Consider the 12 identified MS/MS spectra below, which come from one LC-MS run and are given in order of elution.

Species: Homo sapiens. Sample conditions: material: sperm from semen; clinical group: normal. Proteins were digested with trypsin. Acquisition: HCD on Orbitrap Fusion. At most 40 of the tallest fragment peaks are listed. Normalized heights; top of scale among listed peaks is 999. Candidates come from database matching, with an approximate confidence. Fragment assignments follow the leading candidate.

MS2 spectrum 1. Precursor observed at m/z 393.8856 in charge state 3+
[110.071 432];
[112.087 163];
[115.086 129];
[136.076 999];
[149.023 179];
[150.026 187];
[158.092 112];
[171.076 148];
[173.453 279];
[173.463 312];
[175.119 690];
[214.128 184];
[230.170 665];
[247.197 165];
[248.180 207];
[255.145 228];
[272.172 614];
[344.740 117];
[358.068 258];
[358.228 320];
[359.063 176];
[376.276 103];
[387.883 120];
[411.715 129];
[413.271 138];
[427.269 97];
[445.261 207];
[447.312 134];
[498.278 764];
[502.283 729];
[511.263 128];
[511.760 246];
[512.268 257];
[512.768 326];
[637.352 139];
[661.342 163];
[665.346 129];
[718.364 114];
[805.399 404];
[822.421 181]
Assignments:
175.119 → y1 +R
272.172 → y2 +P
822.421 → y7
411.715 → y7++
358.228 → b1 +[TMT6plex]-Q
445.261 → b2 +S
502.283 → b3 +G
665.346 → b4 +Y
158.092 → y1-NH3
255.145 → y2-NH3
498.278 → y4-NH3
661.342 → y5-NH3
718.364 → y6-NH3
805.399 → y7-NH3
637.352 → a4
387.883 → p-H2O+++
112.087 → R-NH3 immonium
136.076 → Y immonium
230.170 → whole tag
Possible identities:
1. [TMT6plex]-QSGYSRPR | 0.99
Precursor mass error: -0.8 ppm
From protein: Serine/arginine repetitive matrix protein 5 (SRRM5, B3KS81)
Residues: 602-609

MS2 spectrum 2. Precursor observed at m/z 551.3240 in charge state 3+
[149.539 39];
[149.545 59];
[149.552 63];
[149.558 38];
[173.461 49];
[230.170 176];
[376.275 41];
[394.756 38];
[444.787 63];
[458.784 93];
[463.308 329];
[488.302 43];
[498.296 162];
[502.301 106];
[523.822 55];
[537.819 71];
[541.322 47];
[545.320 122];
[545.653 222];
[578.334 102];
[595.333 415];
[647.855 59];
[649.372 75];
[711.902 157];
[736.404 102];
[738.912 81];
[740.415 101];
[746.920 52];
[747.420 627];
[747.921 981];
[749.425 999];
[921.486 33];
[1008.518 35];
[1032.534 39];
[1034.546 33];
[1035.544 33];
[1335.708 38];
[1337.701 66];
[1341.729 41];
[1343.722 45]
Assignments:
376.275 → y1 +K[TMT6plex]
463.308 → y2 +S
578.334 → y3 +D
649.372 → y4 +A
736.404 → y5 +S
921.486 → y7 +GQ
1008.518 → y8 +S
394.756 → b4++
458.784 → b5++ +Q
502.301 → b6++ +S
537.819 → b7++ +A
595.333 → b8++ +D
545.320 → p-H2O+++
545.653 → p-NH3+++
230.170 → whole tag
Possible identities:
1. [TMT6plex]-GK[TMT6plex]SGQSADSK[TMT6plex] | 0.99
Precursor mass error: -0.5 ppm
From protein: Semenogelin-2 (SEMG2, Q02383)
Residues: 525-534

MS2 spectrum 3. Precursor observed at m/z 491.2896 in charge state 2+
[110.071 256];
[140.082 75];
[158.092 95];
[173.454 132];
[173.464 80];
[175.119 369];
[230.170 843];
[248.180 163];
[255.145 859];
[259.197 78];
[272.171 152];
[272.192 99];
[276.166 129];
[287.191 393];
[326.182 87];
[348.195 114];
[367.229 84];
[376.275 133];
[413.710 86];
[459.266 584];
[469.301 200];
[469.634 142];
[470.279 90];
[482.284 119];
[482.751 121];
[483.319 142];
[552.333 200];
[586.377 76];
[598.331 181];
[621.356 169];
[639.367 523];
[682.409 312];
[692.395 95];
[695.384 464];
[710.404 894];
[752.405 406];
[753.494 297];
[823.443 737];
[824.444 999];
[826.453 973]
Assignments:
175.119 → y1 +R
272.171 → y2 +P
598.331 → y6
695.384 → y7 +P
348.195 → y7++
287.191 → b1 +[TMT6plex]-G
552.333 → b4 +PPA
639.367 → b5 +S
710.404 → b6 +A
158.092 → y1-NH3
255.145 → y2-NH3
326.182 → y3-NH3
621.356 → b5-H2O
692.395 → b6-H2O
259.197 → a1
682.409 → a6
482.284 → p-H2O++
230.170 → whole tag
Possible identities:
1. [TMT6plex]-GPPASAPR | 0.99
Precursor mass error: +4.1 ppm
From protein: von Willebrand factor A domain-containing protein 1 (VWA1, Q6PCB0)
Residues: 25-32

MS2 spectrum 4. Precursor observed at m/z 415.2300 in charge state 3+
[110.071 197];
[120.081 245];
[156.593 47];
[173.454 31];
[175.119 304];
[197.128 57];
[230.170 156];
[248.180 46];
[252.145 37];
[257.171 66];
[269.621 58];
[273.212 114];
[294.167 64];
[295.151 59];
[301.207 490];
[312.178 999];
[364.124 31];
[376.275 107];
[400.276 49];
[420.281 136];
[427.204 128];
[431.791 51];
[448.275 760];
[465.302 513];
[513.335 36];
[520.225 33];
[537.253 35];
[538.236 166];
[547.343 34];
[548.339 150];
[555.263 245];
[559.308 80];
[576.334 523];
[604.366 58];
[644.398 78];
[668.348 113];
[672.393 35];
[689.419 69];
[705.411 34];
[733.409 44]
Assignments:
175.119 → y1 +R
312.178 → y2 +H
156.593 → y2++
427.204 → y3 +D
555.263 → y4 +Q
668.348 → y5 +L
301.207 → b1 +[TMT6plex]-A
448.275 → b2 +F
576.334 → b3 +Q
689.419 → b4 +L
294.167 → y2-H2O
295.151 → y2-NH3
537.253 → y4-H2O
538.236 → y4-NH3
269.621 → y4-NH3++
559.308 → b3-NH3
672.393 → b4-NH3
273.212 → a1
420.281 → a2
548.339 → a3
110.071 → H immonium
120.081 → F immonium
230.170 → whole tag
Possible identities:
1. [TMT6plex]-AFQLQDHR | 0.99
Precursor mass error: +0.8 ppm
From protein: Serine/threonine-protein phosphatase with EF-hands 1 (PPEF1, O14829)
Residues: 491-498

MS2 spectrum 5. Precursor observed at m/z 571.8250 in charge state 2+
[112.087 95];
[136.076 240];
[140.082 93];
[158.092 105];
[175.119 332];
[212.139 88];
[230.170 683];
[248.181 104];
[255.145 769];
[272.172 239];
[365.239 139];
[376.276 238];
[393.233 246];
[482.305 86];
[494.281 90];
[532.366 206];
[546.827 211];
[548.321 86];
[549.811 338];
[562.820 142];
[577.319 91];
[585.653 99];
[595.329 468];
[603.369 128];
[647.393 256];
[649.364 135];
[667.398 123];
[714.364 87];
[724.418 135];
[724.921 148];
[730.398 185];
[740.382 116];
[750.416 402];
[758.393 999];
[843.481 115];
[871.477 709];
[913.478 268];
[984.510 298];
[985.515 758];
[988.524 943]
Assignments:
175.119 → y1 +R
272.172 → y2 +P
548.321 → y4 +YL
649.364 → y5 +T
750.416 → y6 +T
393.233 → b1 +[TMT6plex]-Y
494.281 → b2 +T
595.329 → b3 +T
758.393 → b4 +Y
871.477 → b5 +L
158.092 → y1-NH3
255.145 → y2-NH3
577.319 → b3-H2O
740.382 → b4-H2O
365.239 → a1
730.398 → a4
843.481 → a5
562.820 → p-H2O++
112.087 → R-NH3 immonium
136.076 → Y immonium
230.170 → whole tag
Possible identities:
1. [TMT6plex]-YTTYLPR | 0.99
Precursor mass error: +1.7 ppm
From protein: Sperm microtubule inner protein 6 (SPMIP6, Q8NCR6)
Residues: 123-129

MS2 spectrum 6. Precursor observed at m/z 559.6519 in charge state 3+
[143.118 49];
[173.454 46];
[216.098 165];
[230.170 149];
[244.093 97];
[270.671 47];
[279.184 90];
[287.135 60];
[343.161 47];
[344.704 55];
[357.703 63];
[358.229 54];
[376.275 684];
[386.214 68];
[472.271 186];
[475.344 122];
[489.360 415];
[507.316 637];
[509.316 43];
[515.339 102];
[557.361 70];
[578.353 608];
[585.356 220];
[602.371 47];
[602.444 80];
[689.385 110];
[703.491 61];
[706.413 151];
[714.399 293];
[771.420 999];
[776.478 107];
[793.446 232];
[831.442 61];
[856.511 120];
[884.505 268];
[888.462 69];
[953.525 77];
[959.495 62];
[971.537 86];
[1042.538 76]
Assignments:
376.275 → y1 +K[TMT6plex]
507.316 → y2 +M
578.353 → y3 +A
706.413 → y4 +Q
793.446 → y5 +S
358.229 → b1 +[TMT6plex]-Q
472.271 → b2 +N
585.356 → b3 +I
714.399 → b4 +E
771.420 → b5 +G
884.505 → b6 +I
971.537 → b7 +S
689.385 → y4-NH3
953.525 → b7-H2O
557.361 → a3
856.511 → a6
216.098 → int(SQ)
287.135 → int(SQA)
230.170 → whole tag
Possible identities:
1. [TMT6plex]-QNIEGISQAMK[TMT6plex] | 0.99
Precursor mass error: +0.3 ppm
From protein: Dynein axonemal heavy chain 17 (DNAH17, Q9UFH2)
Residues: 787-797

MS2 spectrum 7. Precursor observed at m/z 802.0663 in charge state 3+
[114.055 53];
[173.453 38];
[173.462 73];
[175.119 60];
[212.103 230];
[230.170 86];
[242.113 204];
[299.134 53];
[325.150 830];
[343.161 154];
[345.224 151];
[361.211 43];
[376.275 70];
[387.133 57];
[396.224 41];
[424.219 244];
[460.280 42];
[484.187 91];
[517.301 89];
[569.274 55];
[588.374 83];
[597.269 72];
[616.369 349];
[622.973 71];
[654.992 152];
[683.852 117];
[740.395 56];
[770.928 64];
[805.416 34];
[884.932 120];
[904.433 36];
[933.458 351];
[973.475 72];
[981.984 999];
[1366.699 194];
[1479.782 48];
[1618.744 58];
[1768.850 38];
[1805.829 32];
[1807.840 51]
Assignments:
175.119 → y1 +R
345.224 → y3 +VA
1366.699 → y9
683.852 → y9++
1479.782 → y10 +L
740.395 → y10++
1768.850 → y12 +C[Carbamidomethyl]E
884.932 → y12++
933.458 → y13++ +P
981.984 → y14++ +P
114.055 → b1 +[Acetyl]-A
242.113 → b2 +Q
343.161 → b3 +T
973.475 → y14-NH3++
325.150 → b3-H2O
424.219 → b4-H2O
387.133 → int(PC[Carbamidomethyl]E)
484.187 → int(PPC[Carbamidomethyl]E)
597.269 → int(PPC[Carbamidomethyl]EL)
230.170 → whole tag
Possible identities:
1. [Acetyl]-AQTVPPC[Carbamidomethyl]ELPC[Carbamidomethyl]K[TMT6plex]EYDVAR | 0.99
Precursor mass error: +0.2 ppm
From protein: Tektin-4 (TEKT4, Q8WW24)
Residues: 2-19

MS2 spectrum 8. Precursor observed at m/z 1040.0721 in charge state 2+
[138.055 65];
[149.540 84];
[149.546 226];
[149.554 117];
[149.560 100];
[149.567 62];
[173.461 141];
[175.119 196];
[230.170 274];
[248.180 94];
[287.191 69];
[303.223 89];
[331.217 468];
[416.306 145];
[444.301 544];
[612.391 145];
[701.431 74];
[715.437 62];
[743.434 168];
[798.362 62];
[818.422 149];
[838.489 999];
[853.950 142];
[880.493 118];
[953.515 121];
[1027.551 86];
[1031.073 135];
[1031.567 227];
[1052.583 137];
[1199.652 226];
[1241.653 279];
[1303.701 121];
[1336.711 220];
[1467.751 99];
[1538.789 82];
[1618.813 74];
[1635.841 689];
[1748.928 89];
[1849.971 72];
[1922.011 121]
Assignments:
175.119 → y1 +R
701.431 → y6
838.489 → y7 +H
953.515 → y8 +D
1052.583 → y9 +V
1199.652 → y10 +F
1336.711 → y11 +H
1467.751 → y12 +M
1538.789 → y13 +A
1635.841 → y14 +P
818.422 → y14++
1748.928 → y15 +L
331.217 → b1 +[TMT6plex]-T
444.301 → b2 +L
612.391 → b4 +PA
743.434 → b5 +M
880.493 → b6 +H
1027.551 → b7 +F
1241.653 → b9 +VD
853.950 → b13++
1618.813 → y14-NH3
303.223 → a1
416.306 → a2
715.437 → a5
1031.073 → p-H2O++
1031.567 → p-NH3++
230.170 → whole tag
Possible identities:
1. [TMT6plex]-TLPAMHFVDHSLQVVR | 0.99
Precursor mass error: -0.1 ppm
From protein: Zona pellucida-binding protein 2 (ZPBP2, Q6X784)
Residues: 259-274

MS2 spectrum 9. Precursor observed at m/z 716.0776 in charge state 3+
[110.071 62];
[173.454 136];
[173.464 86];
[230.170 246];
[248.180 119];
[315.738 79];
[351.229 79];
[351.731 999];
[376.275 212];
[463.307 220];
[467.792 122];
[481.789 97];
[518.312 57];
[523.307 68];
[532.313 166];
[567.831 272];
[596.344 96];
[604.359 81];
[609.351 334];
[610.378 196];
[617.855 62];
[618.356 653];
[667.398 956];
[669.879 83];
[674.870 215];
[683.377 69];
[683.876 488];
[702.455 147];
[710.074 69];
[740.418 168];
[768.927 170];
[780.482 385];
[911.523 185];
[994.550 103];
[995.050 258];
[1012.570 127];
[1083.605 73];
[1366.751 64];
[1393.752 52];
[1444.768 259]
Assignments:
376.275 → y1 +K[TMT6plex]
463.307 → y2 +S
610.378 → y3 +F
667.398 → y4 +G
780.482 → y5 +I
911.523 → y6 +M
1012.570 → y7 +T
1083.605 → y8 +A
1444.768 → y11 +PYT
702.455 → b2 +[TMT6plex]-K[TMT6plex]D
351.731 → b2++
481.789 → b4++ +PY
532.313 → b5++ +T
567.831 → b6++ +A
618.356 → b7++ +T
1366.751 → b8 +M
683.876 → b8++
740.418 → b9++ +I
768.927 → b10++ +G
994.550 → y7-H2O
523.307 → b5-H2O++
609.351 → b7-H2O++
674.870 → b8-H2O++
710.074 → p-H2O+++
230.170 → whole tag
Possible identities:
1. [TMT6plex]-K[TMT6plex]DPYTATMIGFSK[TMT6plex] | 0.99
Precursor mass error: -0.1 ppm
From protein: TBC1 domain family member 15 (TBC1D15, Q8TC07)
Residues: 240-252

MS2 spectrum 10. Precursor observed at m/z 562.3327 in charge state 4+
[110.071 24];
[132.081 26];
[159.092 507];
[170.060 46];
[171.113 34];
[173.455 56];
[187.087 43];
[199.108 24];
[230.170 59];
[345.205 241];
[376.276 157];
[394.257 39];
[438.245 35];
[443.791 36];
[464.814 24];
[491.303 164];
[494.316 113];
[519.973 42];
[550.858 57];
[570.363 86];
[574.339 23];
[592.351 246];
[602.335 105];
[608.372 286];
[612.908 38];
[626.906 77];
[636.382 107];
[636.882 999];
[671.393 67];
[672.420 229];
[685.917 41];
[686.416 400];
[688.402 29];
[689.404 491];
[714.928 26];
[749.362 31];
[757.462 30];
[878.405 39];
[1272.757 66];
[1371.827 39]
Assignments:
376.276 → y1 +K[TMT6plex]
491.303 → y2 +D
592.351 → y3 +T
689.404 → y4 +P
345.205 → y4++
438.245 → y5++ +W
394.257 → b3++ +[TMT6plex]-K[TMT6plex]AE
443.791 → b4++ +V
494.316 → b5++ +T
550.858 → b6++ +L
608.372 → b7++ +D
1272.757 → b8 +G
636.882 → b8++
1371.827 → b9 +V
686.416 → b9++
574.339 → y3-H2O
671.393 → y4-H2O
171.113 → int(PT-CO)
199.108 → int(PT)
159.092 → W immonium
230.170 → whole tag
Possible identities:
1. [TMT6plex]-K[TMT6plex]AEVTLDGVWPTDK[TMT6plex] | 0.99
Precursor mass error: +4.0 ppm
From protein: Nuclear pore complex protein Nup98-Nup96 (NUP98, P52948)
Residues: 818-831

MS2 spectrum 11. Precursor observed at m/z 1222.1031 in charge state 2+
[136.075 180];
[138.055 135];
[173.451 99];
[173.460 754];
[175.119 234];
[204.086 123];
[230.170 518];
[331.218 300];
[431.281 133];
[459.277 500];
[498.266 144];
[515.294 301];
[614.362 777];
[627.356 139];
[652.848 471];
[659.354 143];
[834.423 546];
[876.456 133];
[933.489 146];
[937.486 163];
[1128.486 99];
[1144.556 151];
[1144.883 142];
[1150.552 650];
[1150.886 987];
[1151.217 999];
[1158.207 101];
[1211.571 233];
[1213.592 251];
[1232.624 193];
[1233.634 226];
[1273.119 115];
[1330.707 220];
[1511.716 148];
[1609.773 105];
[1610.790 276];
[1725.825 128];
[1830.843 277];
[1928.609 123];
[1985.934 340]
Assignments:
175.119 → y1 +R
515.294 → y5
614.362 → y6 +V
876.456 → y8 +FD
1232.624 → y11 +QVE
1609.773 → y14 +VYD
331.218 → b1 +[TMT6plex]-T
459.277 → b2 +Q
834.423 → b5 +PYD
933.489 → b6 +V
1211.571 → b8 +YD
498.266 → y5-NH3
431.281 → a2
1213.592 → p-NH3++
136.075 → Y immonium
230.170 → whole tag
1233.634 → y11 isotope
Possible identities:
1. [TMT6plex]-TQPYDVYDQVEFDVPVGSR | 0.99
Precursor mass error: +0.4 ppm
From protein: NADH dehydrogenase [ubiquinone] iron-sulfur protein 2, mitochondrial (NDUFS2, O75306)
Residues: 305-323

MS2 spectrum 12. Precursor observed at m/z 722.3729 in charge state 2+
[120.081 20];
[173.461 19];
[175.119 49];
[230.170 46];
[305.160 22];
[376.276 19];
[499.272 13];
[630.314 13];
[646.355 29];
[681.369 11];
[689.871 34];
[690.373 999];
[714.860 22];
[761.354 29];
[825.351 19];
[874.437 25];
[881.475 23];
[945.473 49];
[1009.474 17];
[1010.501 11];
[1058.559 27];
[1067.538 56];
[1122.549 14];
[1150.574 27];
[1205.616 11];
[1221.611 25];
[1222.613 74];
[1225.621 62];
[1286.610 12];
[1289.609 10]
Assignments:
175.119 → y1 +R
881.475 → y7
1067.538 → y9 +GE
825.351 → b5
1009.474 → b7 +LA
1122.549 → b8 +L
305.160 → y2-NH3
499.272 → b3-CH4SO
630.314 → b4-CH4SO
761.354 → b5-CH4SO
874.437 → b6-CH4SO
945.473 → b7-CH4SO
1058.559 → b8-CH4SO
690.373 → p-CH4SO++
120.081 → F immonium
230.170 → whole tag
Possible identities:
1. [TMT6plex]-M[Oxidation]GEMMLALFR | 0.90
Precursor mass error: +1.8 ppm
From protein: Atrial natriuretic peptide receptor 3 (NPR3, P17342)
Residues: 184-193